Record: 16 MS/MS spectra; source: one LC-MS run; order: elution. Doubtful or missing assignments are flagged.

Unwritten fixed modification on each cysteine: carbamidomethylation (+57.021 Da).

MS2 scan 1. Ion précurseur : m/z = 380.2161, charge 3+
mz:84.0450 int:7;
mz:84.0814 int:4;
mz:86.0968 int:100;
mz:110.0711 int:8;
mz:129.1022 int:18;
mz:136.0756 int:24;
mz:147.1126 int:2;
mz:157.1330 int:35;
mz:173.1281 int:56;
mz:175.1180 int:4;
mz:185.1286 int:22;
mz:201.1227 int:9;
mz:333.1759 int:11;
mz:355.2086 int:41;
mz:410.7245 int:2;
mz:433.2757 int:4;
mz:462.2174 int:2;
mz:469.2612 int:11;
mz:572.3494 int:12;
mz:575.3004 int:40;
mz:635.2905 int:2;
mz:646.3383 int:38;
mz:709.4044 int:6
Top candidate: SIVEHGQVIR selected as M+1
ID confidence: more likely than not, 65%
Measured neutral mass: 1137.626 Da (M+1 peak)
Fragment annotation:
mz:84.0450 int:7 Imm-E-H2O;
mz:84.0814 int:4 none;
mz:86.0968 int:100 Imm-L/I;
mz:110.0711 int:8 Imm-H;
mz:129.1022 int:18 none;
mz:136.0756 int:24 none;
mz:147.1126 int:2 none;
mz:157.1330 int:35 none;
mz:173.1281 int:56 a2;
mz:175.1180 int:4 y1;
mz:185.1286 int:22 none;
mz:201.1227 int:9 b2;
mz:333.1759 int:11 none;
mz:355.2086 int:41 y6 2+;
mz:410.7245 int:2 y7-H2O 2+;
mz:433.2757 int:4 none;
mz:462.2174 int:2 none;
mz:469.2612 int:11 y8 2+;
mz:572.3494 int:12 y5;
mz:575.3004 int:40 none;
mz:635.2905 int:2 none;
mz:646.3383 int:38 none;
mz:709.4044 int:6 y6

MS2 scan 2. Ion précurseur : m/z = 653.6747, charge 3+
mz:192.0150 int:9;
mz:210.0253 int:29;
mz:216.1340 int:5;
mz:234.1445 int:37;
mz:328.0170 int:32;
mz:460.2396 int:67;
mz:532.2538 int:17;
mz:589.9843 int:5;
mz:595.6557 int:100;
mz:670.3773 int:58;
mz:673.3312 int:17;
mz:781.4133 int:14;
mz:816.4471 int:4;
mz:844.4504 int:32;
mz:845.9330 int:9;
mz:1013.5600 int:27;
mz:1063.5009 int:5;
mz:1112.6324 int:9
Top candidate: GDPGGTFNVVSKQPLPESK selected as M+2
ID confidence: highly likely, 90%
Modifications: none; Explained intensity: 74%; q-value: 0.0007; Measured neutral mass: 1958.002 Da (M+2 peak); Order not fixed by the main ion series: G1-D2, G4-V9, S11-Q13, P14-L15, P16-E17, S18-K19
Fragment annotation:
mz:192.0150 int:9 none;
mz:210.0253 int:29 none;
mz:216.1340 int:5 y2-H2O;
mz:234.1445 int:37 y2;
mz:328.0170 int:32 none;
mz:460.2396 int:67 y4;
mz:532.2538 int:17 none;
mz:589.9843 int:5 none;
mz:595.6557 int:100 y17 3+;
mz:670.3773 int:58 y6;
mz:673.3312 int:17 none;
mz:781.4133 int:14 y7-NH3;
mz:816.4471 int:4 none;
mz:844.4504 int:32 y16 2+;
mz:845.9330 int:9 none;
mz:1013.5600 int:27 y9;
mz:1063.5009 int:5 none;
mz:1112.6324 int:9 y10

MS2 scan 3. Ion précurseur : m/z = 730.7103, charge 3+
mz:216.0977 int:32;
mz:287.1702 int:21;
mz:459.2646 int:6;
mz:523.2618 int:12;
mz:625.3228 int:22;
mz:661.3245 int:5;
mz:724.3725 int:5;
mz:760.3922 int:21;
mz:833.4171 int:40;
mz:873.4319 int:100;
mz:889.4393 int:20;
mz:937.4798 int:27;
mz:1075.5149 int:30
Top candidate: GGTAVHPALATHWEVSDNGLR selected as M+2
ID confidence: highly likely, 90%
Modifications: none; Explained intensity: 49%; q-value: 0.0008; Measured neutral mass: 2189.109 Da (M+2 peak); Order not fixed by the main ion series: G1-T3, A4-H6, P7-H12, S16-D17, N18-R21
Fragment annotation:
mz:216.0977 int:32 b3;
mz:287.1702 int:21 none;
mz:459.2646 int:6 y4;
mz:523.2618 int:12 b6;
mz:625.3228 int:22 none;
mz:661.3245 int:5 y6;
mz:724.3725 int:5 none;
mz:760.3922 int:21 y7;
mz:833.4171 int:40 y15 2+;
mz:873.4319 int:100 none;
mz:889.4393 int:20 y8;
mz:937.4798 int:27 none;
mz:1075.5149 int:30 y9

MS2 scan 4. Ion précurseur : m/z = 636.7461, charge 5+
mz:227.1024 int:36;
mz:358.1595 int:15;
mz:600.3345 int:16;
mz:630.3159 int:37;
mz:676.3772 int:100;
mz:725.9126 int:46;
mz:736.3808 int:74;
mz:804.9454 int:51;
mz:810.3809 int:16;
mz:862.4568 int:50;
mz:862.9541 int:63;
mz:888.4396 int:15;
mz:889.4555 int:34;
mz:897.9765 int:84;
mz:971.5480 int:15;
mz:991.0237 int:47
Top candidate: AIEIKAPTFPESVADGTVATWHKKPGEAVK selected as M+2
ID confidence: highly likely, 90%
Modifications: none; Explained intensity: 88%; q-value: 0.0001; Measured neutral mass: 3178.694 Da (M+2 peak); Order not fixed by the main ion series: A1-F9, P10-E11, S12-V13, G16-T17, A19-K24, P25-K30
Fragment annotation:
mz:227.1024 int:36 internal PE;
mz:358.1595 int:15 none;
mz:600.3345 int:16 y6;
mz:630.3159 int:37 none;
mz:676.3772 int:100 y12 2+;
mz:725.9126 int:46 y13 2+;
mz:736.3808 int:74 y21 3+;
mz:804.9454 int:51 y15 2+;
mz:810.3809 int:16 none;
mz:862.4568 int:50 y16 2+;
mz:862.9541 int:63 y16 2+ isotope;
mz:888.4396 int:15 none;
mz:889.4555 int:34 y17-NH3 2+;
mz:897.9765 int:84 y17 2+;
mz:971.5480 int:15 b9;
mz:991.0237 int:47 y19 2+

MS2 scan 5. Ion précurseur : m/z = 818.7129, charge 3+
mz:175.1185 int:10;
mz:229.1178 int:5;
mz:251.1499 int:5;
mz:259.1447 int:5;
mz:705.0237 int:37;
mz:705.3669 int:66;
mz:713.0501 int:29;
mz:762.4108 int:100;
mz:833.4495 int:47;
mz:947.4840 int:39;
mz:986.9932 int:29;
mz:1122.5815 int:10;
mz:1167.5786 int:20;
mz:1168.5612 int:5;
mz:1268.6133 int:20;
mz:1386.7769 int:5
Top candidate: LDSEFDNTYVTGYNAGTNTLTR selected as M+2
ID confidence: more likely than not, 80%
Alternatives: LDSEFDN[Deamidated]TYVTGYNAGTNTLTR selected as M+1, less likely, 5%
Measured neutral mass: 2453.117 Da (M+2 peak)
Fragment annotation (best match):
mz:175.1185 int:10 y1;
mz:229.1178 int:5 b2;
mz:251.1499 int:5 none;
mz:259.1447 int:5 y2-NH3;
mz:705.0237 int:37 none;
mz:705.3669 int:66 none;
mz:713.0501 int:29 none;
mz:762.4108 int:100 y7;
mz:833.4495 int:47 y8;
mz:947.4840 int:39 y9;
mz:986.9932 int:29 none;
mz:1122.5815 int:10 none;
mz:1167.5786 int:20 y11;
mz:1168.5612 int:5 none;
mz:1268.6133 int:20 y12;
mz:1386.7769 int:5 none

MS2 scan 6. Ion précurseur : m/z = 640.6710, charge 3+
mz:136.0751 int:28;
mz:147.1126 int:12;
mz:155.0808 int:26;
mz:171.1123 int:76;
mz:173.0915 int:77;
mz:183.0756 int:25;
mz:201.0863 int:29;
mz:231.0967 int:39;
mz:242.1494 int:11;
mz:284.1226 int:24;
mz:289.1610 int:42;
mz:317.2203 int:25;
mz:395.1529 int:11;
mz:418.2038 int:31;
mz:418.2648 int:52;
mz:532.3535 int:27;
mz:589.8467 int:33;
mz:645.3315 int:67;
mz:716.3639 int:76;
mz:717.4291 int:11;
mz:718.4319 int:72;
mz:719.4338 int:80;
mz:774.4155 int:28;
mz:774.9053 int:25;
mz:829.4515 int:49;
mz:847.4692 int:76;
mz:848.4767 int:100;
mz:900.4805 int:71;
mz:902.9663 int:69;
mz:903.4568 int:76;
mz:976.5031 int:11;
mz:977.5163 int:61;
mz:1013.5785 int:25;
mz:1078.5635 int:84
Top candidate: LGAEGEGYKIALANLEGGR selected as M+2
ID confidence: almost certain, 99%
Modifications: none; Explained intensity: 37%; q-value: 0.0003; Measured neutral mass: 1918.991 Da (M+2 peak); Order not fixed by the main ion series: G5-K9, N14-L15, G17-R19
Fragment annotation:
mz:136.0751 int:28 Imm-Y;
mz:147.1126 int:12 none;
mz:155.0808 int:26 none;
mz:171.1123 int:76 b2;
mz:173.0915 int:77 none;
mz:183.0756 int:25 none;
mz:201.0863 int:29 none;
mz:231.0967 int:39 none;
mz:242.1494 int:11 b3;
mz:284.1226 int:24 none;
mz:289.1610 int:42 y3;
mz:317.2203 int:25 none;
mz:395.1529 int:11 none;
mz:418.2038 int:31 y4;
mz:418.2648 int:52 none;
mz:532.3535 int:27 none;
mz:589.8467 int:33 none;
mz:645.3315 int:67 y6;
mz:716.3639 int:76 y7;
mz:717.4291 int:11 none;
mz:718.4319 int:72 none;
mz:719.4338 int:80 none;
mz:774.4155 int:28 y15 2+;
mz:774.9053 int:25 none;
mz:829.4515 int:49 y8;
mz:847.4692 int:76 none;
mz:848.4767 int:100 none;
mz:900.4805 int:71 y9;
mz:902.9663 int:69 y18 2+;
mz:903.4568 int:76 none;
mz:976.5031 int:11 none;
mz:977.5163 int:61 none;
mz:1013.5785 int:25 y10;
mz:1078.5635 int:84 none

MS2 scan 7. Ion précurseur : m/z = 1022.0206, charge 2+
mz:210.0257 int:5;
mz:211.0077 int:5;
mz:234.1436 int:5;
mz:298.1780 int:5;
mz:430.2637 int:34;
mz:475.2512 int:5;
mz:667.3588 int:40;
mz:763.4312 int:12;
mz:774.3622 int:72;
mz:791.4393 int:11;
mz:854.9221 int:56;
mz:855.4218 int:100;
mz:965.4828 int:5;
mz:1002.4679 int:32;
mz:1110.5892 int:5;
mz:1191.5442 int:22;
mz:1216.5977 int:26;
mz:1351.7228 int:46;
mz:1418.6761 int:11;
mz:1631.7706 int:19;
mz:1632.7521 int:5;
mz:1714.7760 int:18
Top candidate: LPSIGGVNLSQMGNAQGAAEK selected as M+1
ID confidence: about even, 55%
Alternatives: LPSIGGVNLAQM[Oxidation]GNAQGAAEK selected as M+1, less likely, 35%
Measured neutral mass: 2042.027 Da (M+1 peak)
Fragment annotation (best match):
mz:210.0257 int:5 none;
mz:211.0077 int:5 none;
mz:234.1436 int:5 none;
mz:298.1780 int:5 b3;
mz:430.2637 int:34 none;
mz:475.2512 int:5 y5;
mz:667.3588 int:40 none;
mz:763.4312 int:12 none;
mz:774.3622 int:72 none;
mz:791.4393 int:11 none;
mz:854.9221 int:56 none;
mz:855.4218 int:100 none;
mz:965.4828 int:5 none;
mz:1002.4679 int:32 none;
mz:1110.5892 int:5 none;
mz:1191.5442 int:22 y12;
mz:1216.5977 int:26 none;
mz:1351.7228 int:46 none;
mz:1418.6761 int:11 y14;
mz:1631.7706 int:19 y17;
mz:1632.7521 int:5 none;
mz:1714.7760 int:18 none

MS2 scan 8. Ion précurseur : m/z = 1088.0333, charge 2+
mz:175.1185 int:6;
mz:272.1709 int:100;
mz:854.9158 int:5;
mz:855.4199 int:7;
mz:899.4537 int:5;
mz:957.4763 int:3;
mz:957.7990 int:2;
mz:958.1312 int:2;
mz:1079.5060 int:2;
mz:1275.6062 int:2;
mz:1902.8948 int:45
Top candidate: YVDQFISHGLDQLRDDPR selected as M+1
ID confidence: about even, 60%
Measured neutral mass: 2174.052 Da (M+1 peak)
Fragment annotation:
mz:175.1185 int:6 y1;
mz:272.1709 int:100 y2;
mz:854.9158 int:5 none;
mz:855.4199 int:7 none;
mz:899.4537 int:5 none;
mz:957.4763 int:3 none;
mz:957.7990 int:2 none;
mz:958.1312 int:2 none;
mz:1079.5060 int:2 none;
mz:1275.6062 int:2 b11;
mz:1902.8948 int:45 b16

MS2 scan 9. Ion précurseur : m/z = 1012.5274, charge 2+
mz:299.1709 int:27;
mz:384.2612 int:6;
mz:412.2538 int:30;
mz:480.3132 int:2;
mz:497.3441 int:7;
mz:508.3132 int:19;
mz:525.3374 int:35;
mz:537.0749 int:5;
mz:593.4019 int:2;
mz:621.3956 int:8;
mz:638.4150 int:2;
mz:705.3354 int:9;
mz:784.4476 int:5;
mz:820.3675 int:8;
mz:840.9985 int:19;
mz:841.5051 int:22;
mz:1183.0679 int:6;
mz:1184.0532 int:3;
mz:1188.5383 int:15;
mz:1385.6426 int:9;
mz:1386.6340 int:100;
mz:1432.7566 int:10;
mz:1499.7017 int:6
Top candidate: LANILIPTPEAAN[Deamidated]SDDIQK
ID confidence: highly likely, 85%
Modifications: deamidation on N13; Explained intensity: 76%; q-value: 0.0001; Measured neutral mass: 2023.040 Da; Order not fixed by the main ion series: L1-N3, P7-T8, P9-A12, S14-K19
Fragment annotation:
mz:299.1709 int:27 b3;
mz:384.2612 int:6 a4;
mz:412.2538 int:30 b4;
mz:480.3132 int:2 none;
mz:497.3441 int:7 a5;
mz:508.3132 int:19 b5-NH3;
mz:525.3374 int:35 b5;
mz:537.0749 int:5 none;
mz:593.4019 int:2 none;
mz:621.3956 int:8 b6-NH3;
mz:638.4150 int:2 b6;
mz:705.3354 int:9 y6;
mz:784.4476 int:5 none;
mz:820.3675 int:8 y7;
mz:840.9985 int:19 none;
mz:841.5051 int:22 none;
mz:1183.0679 int:6 none;
mz:1184.0532 int:3 none;
mz:1188.5383 int:15 y11;
mz:1385.6426 int:9 none;
mz:1386.6340 int:100 y13;
mz:1432.7566 int:10 none;
mz:1499.7017 int:6 y14

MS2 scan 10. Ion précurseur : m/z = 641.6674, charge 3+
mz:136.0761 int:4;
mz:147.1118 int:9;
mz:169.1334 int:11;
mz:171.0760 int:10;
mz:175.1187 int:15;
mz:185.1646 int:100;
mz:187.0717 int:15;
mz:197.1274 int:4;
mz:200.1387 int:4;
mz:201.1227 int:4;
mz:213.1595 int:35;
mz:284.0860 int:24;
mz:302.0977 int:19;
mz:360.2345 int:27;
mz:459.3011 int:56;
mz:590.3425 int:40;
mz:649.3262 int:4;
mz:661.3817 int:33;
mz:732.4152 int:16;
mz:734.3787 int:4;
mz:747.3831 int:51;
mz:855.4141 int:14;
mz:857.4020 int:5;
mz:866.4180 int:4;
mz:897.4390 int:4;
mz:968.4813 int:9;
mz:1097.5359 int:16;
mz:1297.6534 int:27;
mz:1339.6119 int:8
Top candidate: VLTDPVSLEAYGKDWTK selected as M+1
ID confidence: almost certain, 99%
Modifications: none; Explained intensity: 52%; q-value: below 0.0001; Measured neutral mass: 1921.980 Da (M+1 peak); Order not fixed by the main ion series: V1-L2, T3-D4, P5-V6, S7-L8, G12-T16
Fragment annotation:
mz:136.0761 int:4 Imm-Y;
mz:147.1118 int:9 y1;
mz:169.1334 int:11 internal PV-CO;
mz:171.0760 int:10 none;
mz:175.1187 int:15 none;
mz:185.1646 int:100 a2;
mz:187.0717 int:15 none;
mz:197.1274 int:4 internal PV;
mz:200.1387 int:4 none;
mz:201.1227 int:4 internal SL;
mz:213.1595 int:35 b2;
mz:284.0860 int:24 none;
mz:302.0977 int:19 none;
mz:360.2345 int:27 none;
mz:459.3011 int:56 none;
mz:590.3425 int:40 none;
mz:649.3262 int:4 y11 2+;
mz:661.3817 int:33 none;
mz:732.4152 int:16 none;
mz:734.3787 int:4 y6;
mz:747.3831 int:51 y13 2+;
mz:855.4141 int:14 y15 2+;
mz:857.4020 int:5 none;
mz:866.4180 int:4 none;
mz:897.4390 int:4 y7;
mz:968.4813 int:9 y8;
mz:1097.5359 int:16 y9;
mz:1297.6534 int:27 y11;
mz:1339.6119 int:8 none

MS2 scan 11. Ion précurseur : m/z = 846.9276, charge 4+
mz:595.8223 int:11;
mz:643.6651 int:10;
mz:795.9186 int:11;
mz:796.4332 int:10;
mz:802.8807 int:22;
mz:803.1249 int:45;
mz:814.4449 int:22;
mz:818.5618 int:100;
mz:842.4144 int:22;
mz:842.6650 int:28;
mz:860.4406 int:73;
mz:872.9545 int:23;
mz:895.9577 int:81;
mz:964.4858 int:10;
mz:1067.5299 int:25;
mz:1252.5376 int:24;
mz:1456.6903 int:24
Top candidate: AILEQMRIDEEQHAESALEAGGYRFPAPVR selected as M+1
ID confidence: about even, 60%
Measured neutral mass: 3383.681 Da (M+1 peak)
Fragment annotation:
mz:595.8223 int:11 y11 2+;
mz:643.6651 int:10 none;
mz:795.9186 int:11 y15 2+;
mz:796.4332 int:10 none;
mz:802.8807 int:22 none;
mz:803.1249 int:45 none;
mz:814.4449 int:22 none;
mz:818.5618 int:100 none;
mz:842.4144 int:22 precursor-NH3 4+;
mz:842.6650 int:28 precursor-NH3 4+ isotope;
mz:860.4406 int:73 y16 2+;
mz:872.9545 int:23 none;
mz:895.9577 int:81 y17 2+;
mz:964.4858 int:10 y18 2+;
mz:1067.5299 int:25 none;
mz:1252.5376 int:24 none;
mz:1456.6903 int:24 b12

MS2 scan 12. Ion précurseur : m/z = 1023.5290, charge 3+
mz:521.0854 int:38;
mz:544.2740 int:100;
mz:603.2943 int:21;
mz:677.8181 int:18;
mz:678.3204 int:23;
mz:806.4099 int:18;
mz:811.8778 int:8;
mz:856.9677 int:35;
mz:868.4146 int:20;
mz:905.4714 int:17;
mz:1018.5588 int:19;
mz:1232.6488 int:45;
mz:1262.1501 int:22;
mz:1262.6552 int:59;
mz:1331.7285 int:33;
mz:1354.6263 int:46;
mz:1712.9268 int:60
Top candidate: KQATDPGHVSTTMPGNIVDVLVKEGDMVK selected as M+2
ID confidence: about even, 50%
Alternatives: KQASEPGHISTSMPGNIVDVLVKEGDMVK selected as M+2, about even, 40%
Measured neutral mass: 3067.565 Da (M+2 peak)
Fragment annotation (best match):
mz:521.0854 int:38 none;
mz:544.2740 int:100 b5;
mz:603.2943 int:21 b12-H2O 2+;
mz:677.8181 int:18 b13 2+;
mz:678.3204 int:23 y6;
mz:806.4099 int:18 y7;
mz:811.8778 int:8 b16 2+;
mz:856.9677 int:35 y16 2+;
mz:868.4146 int:20 b17 2+;
mz:905.4714 int:17 y8;
mz:1018.5588 int:19 y9;
mz:1232.6488 int:45 y11;
mz:1262.1501 int:22 y24 2+;
mz:1262.6552 int:59 y24 2+ isotope;
mz:1331.7285 int:33 y12;
mz:1354.6263 int:46 b13;
mz:1712.9268 int:60 y16

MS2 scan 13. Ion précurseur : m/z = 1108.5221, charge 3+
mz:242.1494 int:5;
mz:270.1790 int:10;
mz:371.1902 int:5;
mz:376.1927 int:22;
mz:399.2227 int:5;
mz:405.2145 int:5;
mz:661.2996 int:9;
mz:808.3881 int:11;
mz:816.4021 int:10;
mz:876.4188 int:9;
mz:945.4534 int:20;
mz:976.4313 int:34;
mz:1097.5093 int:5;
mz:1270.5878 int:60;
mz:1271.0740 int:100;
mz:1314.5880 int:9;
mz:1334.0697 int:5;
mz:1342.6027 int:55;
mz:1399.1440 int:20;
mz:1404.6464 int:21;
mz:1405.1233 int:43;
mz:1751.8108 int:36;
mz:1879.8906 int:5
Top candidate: GVIEQIGSPGEVYENPANDFVYHFLGDSNR
ID confidence: more likely than not, 70%
Alternatives: GVIEQIGSPGEVYDQPANDFVYHFLGDSNR, less likely, 20%
Measured neutral mass: 3322.544 Da
Fragment annotation (best match):
mz:242.1494 int:5 internal QI;
mz:270.1790 int:10 b3;
mz:371.1902 int:5 internal IEQ;
mz:376.1927 int:22 y3;
mz:399.2227 int:5 b4;
mz:405.2145 int:5 none;
mz:661.2996 int:9 none;
mz:808.3881 int:11 y7;
mz:816.4021 int:10 none;
mz:876.4188 int:9 none;
mz:945.4534 int:20 y8;
mz:976.4313 int:34 none;
mz:1097.5093 int:5 none;
mz:1270.5878 int:60 y22 2+;
mz:1271.0740 int:100 none;
mz:1314.5880 int:9 none;
mz:1334.0697 int:5 none;
mz:1342.6027 int:55 y24 2+;
mz:1399.1440 int:20 y25 2+;
mz:1404.6464 int:21 none;
mz:1405.1233 int:43 none;
mz:1751.8108 int:36 y15;
mz:1879.8906 int:5 none

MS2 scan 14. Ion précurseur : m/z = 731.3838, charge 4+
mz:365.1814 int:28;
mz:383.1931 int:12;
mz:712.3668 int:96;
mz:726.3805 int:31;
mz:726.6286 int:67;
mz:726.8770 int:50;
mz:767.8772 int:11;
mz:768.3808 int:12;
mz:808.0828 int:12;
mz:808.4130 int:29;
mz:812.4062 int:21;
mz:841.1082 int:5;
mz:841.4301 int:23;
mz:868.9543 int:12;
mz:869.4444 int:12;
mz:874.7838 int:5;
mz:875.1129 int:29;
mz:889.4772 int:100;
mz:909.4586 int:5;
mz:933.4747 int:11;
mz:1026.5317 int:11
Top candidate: QGLTVEDALKELAEPATQHPEVELFR selected as M+2
ID confidence: highly likely, 90%
Modifications: none; Explained intensity: 89%; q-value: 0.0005; Measured neutral mass: 2921.506 Da (M+2 peak); Order not fixed by the main ion series: Q1-L3, E6-K10, A13-E14, P15-Q18, P20-R26
Fragment annotation:
mz:365.1814 int:28 none;
mz:383.1931 int:12 b4-NH3;
mz:712.3668 int:96 y12 2+;
mz:726.3805 int:31 precursor-H2O 4+;
mz:726.6286 int:67 precursor-NH3 4+;
mz:726.8770 int:50 precursor-NH3 4+ isotope;
mz:767.8772 int:11 y13-H2O 2+;
mz:768.3808 int:12 y13-NH3 2+;
mz:808.0828 int:12 y21 3+;
mz:808.4130 int:29 y21 3+ isotope;
mz:812.4062 int:21 y14 2+;
mz:841.1082 int:5 y22 3+;
mz:841.4301 int:23 none;
mz:868.9543 int:12 y15 2+;
mz:869.4444 int:12 none;
mz:874.7838 int:5 y23 3+;
mz:875.1129 int:29 y23 3+ isotope;
mz:889.4772 int:100 y7;
mz:909.4586 int:5 b9-H2O;
mz:933.4747 int:11 y16 2+;
mz:1026.5317 int:11 y8

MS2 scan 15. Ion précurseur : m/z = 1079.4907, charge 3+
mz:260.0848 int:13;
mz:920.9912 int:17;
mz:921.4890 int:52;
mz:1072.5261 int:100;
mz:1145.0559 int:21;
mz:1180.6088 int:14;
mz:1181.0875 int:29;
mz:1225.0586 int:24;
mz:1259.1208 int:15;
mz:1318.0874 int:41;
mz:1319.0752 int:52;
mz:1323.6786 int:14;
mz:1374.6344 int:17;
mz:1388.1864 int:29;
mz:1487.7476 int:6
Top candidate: SGDVQLWCGDFFALRAEDVADCVGLYDR selected as M+2
ID confidence: about even, 55%
Measured neutral mass: 3235.450 Da (M+2 peak)
Fragment annotation:
mz:260.0848 int:13 b3;
mz:920.9912 int:17 none;
mz:921.4890 int:52 none;
mz:1072.5261 int:100 none;
mz:1145.0559 int:21 y20 2+;
mz:1180.6088 int:14 none;
mz:1181.0875 int:29 none;
mz:1225.0586 int:24 y21 2+;
mz:1259.1208 int:15 none;
mz:1318.0874 int:41 y22 2+;
mz:1319.0752 int:52 none;
mz:1323.6786 int:14 none;
mz:1374.6344 int:17 y23 2+;
mz:1388.1864 int:29 none;
mz:1487.7476 int:6 none

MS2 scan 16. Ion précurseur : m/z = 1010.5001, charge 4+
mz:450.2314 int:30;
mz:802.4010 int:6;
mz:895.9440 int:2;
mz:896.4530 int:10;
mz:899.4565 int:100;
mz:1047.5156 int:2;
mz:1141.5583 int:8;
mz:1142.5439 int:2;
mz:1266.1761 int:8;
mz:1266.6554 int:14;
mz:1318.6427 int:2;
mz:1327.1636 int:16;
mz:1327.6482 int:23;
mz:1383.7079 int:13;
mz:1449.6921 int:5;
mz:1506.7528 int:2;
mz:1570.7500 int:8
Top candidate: ETLEILGVHCFGYQASEIVHIGQAIMNQPGEQNNLK selected as M+1
ID confidence: less likely, 35%
Alternatives: ETLEILGVHCFGYQASEIVHIGQAIMN[Deamidated]QPGEQNNLK, less likely, 10%
Measured neutral mass: 4037.971 Da (M+1 peak)
Fragment annotation (best match):
mz:450.2314 int:30 y8 2+;
mz:802.4010 int:6 y7;
mz:895.9440 int:2 none;
mz:896.4530 int:10 none;
mz:899.4565 int:100 y8;
mz:1047.5156 int:2 none;
mz:1141.5583 int:8 y10;
mz:1142.5439 int:2 b20 2+;
mz:1266.1761 int:8 none;
mz:1266.6554 int:14 none;
mz:1318.6427 int:2 b24-NH3 2+;
mz:1327.1636 int:16 b24 2+;
mz:1327.6482 int:23 none;
mz:1383.7079 int:13 b25 2+;
mz:1449.6921 int:5 none;
mz:1506.7528 int:2 none;
mz:1570.7500 int:8 none

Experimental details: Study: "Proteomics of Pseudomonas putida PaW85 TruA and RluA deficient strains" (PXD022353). Organism: Pseudomonas putida KT2440. Sample conditions: strain: PaW85 (KT2440 isogenic); material: whole cells; genotype: rluA deletion; medium: M9 glucose + casamino acids; time: mid-log phase. Protease for the digest: trypsin. MS used: LTQ Orbitrap XL.